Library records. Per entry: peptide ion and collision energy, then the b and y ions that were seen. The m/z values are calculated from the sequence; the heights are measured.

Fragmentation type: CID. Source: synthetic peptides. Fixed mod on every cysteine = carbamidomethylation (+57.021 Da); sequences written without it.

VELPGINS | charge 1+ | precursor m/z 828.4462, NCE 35
487.251	100 [y5];
600.335	34 [y6];
609.361	31 [b6];
723.404	18 [b7];
496.277	3 [b5]

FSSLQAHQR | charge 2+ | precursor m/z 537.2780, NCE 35
420.228	100 [y7++];
511.274	98 [y4];
639.332	86 [y5];
463.744	61 [y8++];
440.236	59 [y3];
303.178	43 [y2];
839.448	35 [y7];
771.378	31 [b7];
752.416	23 [y6];
386.193	18 [b7++];
899.437	16 [b8];
376.712	13 [y6++];
235.108	10 [b2];
634.320	8 [b6];
175.119	7 [y1];
322.140	7 [b3];
926.480	7 [y8];
435.224	6 [b4];
563.282	6 [b5];
320.170	4 [y5++];
450.222	2 [b8++]

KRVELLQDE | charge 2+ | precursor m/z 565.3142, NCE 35
491.788	100 [b8++];
739.482	28 [b6];
867.541	22 [b7];
626.398	13 [b5];
434.274	12 [b7++];
501.267	12 [y8++];
263.087	9 [y2];
391.146	8 [y3];
513.314	8 [b4];
504.230	5 [y4];
285.203	3 [b2];
313.703	3 [b5++];
617.314	3 [y5];
370.245	2 [b6++];
384.272	2 [b3];
982.568	2 [b8];
1001.526	2 [y8]

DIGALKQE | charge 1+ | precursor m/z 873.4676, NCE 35
726.414	100 [b7];
470.261	65 [b5];
758.441	53 [y7];
357.177	39 [b4];
404.214	33 [y3];
645.357	31 [y6];
598.356	17 [b6];
517.298	16 [y4];
286.140	8 [b3];
588.335	5 [y5];
276.119	4 [y2]

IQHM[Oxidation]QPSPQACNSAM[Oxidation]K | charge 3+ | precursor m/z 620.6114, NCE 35
511.723	100 [y9++];
838.388	34 [b7];
1022.439	23 [y9];
419.697	17 [b7++];
603.766	17 [y11++];
797.328	16 [y7];
532.253	13 [b9++];
654.303	12 [b5];
567.772	10 [b10++];
726.291	10 [y6];
566.260	6 [y5];
857.361	5 [b15++];
363.649	3 [y6++];
452.217	3 [y4];
647.787	3 [b11++];
704.808	3 [b12++];
925.387	3 [y8];
365.185	2 [y3];
379.209	2 [b3];
468.224	2 [b8++];
526.244	2 [b4];
555.239	2 [y10++];
741.313	2 [y13++];
226.612	1 [y4++];
376.181	1 [b6++];
399.168	1 [y7++];
748.324	1 [b13++];
751.356	1 [b6];
783.843	1 [b14++];
1063.499	1 [b9]

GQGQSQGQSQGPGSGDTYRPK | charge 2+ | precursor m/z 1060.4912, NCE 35
1043.450	100 [b11];
1134.554	92 [y11];
967.951	79 [y19++];
664.378	77 [y5];
1077.532	45 [y10];
1349.644	45 [y13];
875.411	36 [y17++];
1534.724	31 [y15];
939.440	29 [y18++];
1456.605	29 [b16];
836.426	23 [y7];
1262.612	16 [y12];
923.458	13 [y8];
986.429	13 [b10];
987.438	13 [b20++];
980.480	10 [y9];
771.338	9 [b8];
858.370	9 [b9];
779.405	8 [y6];
831.895	8 [y16++];
400.267	7 [y3];
1876.817	7 [b19];
1877.874	7 [y18];
563.330	6 [y4];
586.258	6 [b6];
567.781	5 [y11++];
1284.556	5 [b14];
1477.703	5 [y14];
1749.815	5 [y17];
767.866	4 [y15++];
1662.783	4 [y16];
1720.716	4 [b18];
643.279	3 [b7];
1031.980	2 [y20++];
1197.524	2 [b13];
1557.652	2 [b17];
458.199	1 [b5];
539.270	1 [y10++];
1140.503	1 [b12];
1341.578	1 [b15];
1934.895	1 [y19]

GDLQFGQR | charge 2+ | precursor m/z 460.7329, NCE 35
507.267	100 [y4];
360.199	58 [y3];
374.709	47 [y6++];
635.326	37 [y5];
561.267	30 [b5];
286.140	21 [b3];
414.198	20 [b4];
303.178	11 [y2];
618.288	9 [b6];
746.347	8 [b7];
175.119	7 [y1];
318.167	5 [y5++];
748.410	5 [y6];
432.222	3 [y7++];
173.056	2 [b2]

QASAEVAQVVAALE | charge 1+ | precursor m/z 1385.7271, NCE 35
1238.674	100 [b13];
1125.590	82 [b12];
1054.553	27 [b11];
983.516	22 [b10];
884.447	19 [b9];
657.320	4 [b7];
785.379	3 [b8];
1257.668	2 [y13];
1099.599	1 [y11]

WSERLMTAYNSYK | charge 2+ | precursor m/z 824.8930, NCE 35
1138.535	100 [b9];
803.387	85 [b6];
975.472	83 [b8];
623.816	78 [y10++];
1502.673	68 [b12];
1252.578	63 [b10];
674.314	61 [y5];
1339.610	59 [b11];
511.251	39 [y4];
745.352	39 [y6];
397.208	37 [y3];
670.309	37 [b11++];
904.435	37 [b7];
846.399	34 [y7];
977.440	34 [y8];
310.176	29 [y2];
1090.524	27 [y9];
559.262	22 [b4];
688.337	22 [y11++];
731.853	20 [y12++];
672.346	17 [b5];
751.840	17 [b12++];
569.771	10 [b9++];
626.793	10 [b10++];
545.766	7 [y9++];
373.179	5 [y6++];
402.197	5 [b6++];
274.119	2 [b2];
488.239	2 [b8++];
1375.667	2 [y11];
1462.699	2 [y12]

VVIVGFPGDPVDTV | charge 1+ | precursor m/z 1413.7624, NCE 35
799.383	100 [y8];
1003.473	45 [y10];
884.488	36 [b9];
1102.542	21 [y11];
946.452	17 [y9];
1215.626	17 [y12];
1296.683	16 [b13];
1080.609	14 [b11];
530.282	12 [y5];
615.386	12 [b6];
1195.636	8 [b12];
769.461	4 [b8];
712.439	1 [b7];
981.540	1 [b10]

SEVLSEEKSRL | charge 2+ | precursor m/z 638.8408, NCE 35
848.447	100 [y7];
530.803	81 [y9++];
573.293	51 [b10++];
316.150	38 [b3];
481.269	38 [y8++];
961.531	38 [y8];
217.082	33 [b2];
761.415	30 [y6];
503.330	28 [y4];
632.373	23 [y5];
375.235	19 [y3];
424.727	19 [y7++];
1060.600	11 [y9];
429.234	8 [b4];
288.203	7 [y2];
595.325	6 [y10++];
516.266	4 [b5];
774.352	4 [b7];
989.479	3 [b9];
381.211	2 [y6++];
902.447	2 [b8]

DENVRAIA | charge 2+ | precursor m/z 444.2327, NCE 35
399.709	100 [b7++];
685.326	21 [b6];
643.389	19 [y6];
430.277	16 [y4];
343.167	11 [b6++];
798.410	11 [b7];
245.077	10 [b2];
458.188	5 [b4];
529.346	5 [y5];
359.120	4 [b3];
614.289	4 [b5];
203.139	2 [y2];
274.176	2 [y3]